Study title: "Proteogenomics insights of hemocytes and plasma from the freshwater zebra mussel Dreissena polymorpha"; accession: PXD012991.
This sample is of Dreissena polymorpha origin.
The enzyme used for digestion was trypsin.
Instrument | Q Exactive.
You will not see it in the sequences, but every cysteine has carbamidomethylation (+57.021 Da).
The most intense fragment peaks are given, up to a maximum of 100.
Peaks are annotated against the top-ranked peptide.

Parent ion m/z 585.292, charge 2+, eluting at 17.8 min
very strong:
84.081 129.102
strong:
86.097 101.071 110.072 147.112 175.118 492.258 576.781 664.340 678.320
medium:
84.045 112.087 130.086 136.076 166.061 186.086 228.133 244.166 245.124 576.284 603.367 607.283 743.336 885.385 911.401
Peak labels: y1 (175.12), y4 (492.26), y5 (607.28), y7 (885.39), b5 (678.32), y2-NH3 (245.12), p-H2O++ (576.28), p-NH3++ (576.78), K-NH3 immonium (84.08), R-NH3 immonium (112.09), Y immonium (136.08)
Suggested sequence: KRYDDVMSR
Chance of being right: 99%
Modifications: none
Theoretical neutral mass: 1168.5659 Da
Bond coverage: 4 of 8
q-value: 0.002
Residues whose order the peaks leave open: K1-R2, Y3-D4, V6-S8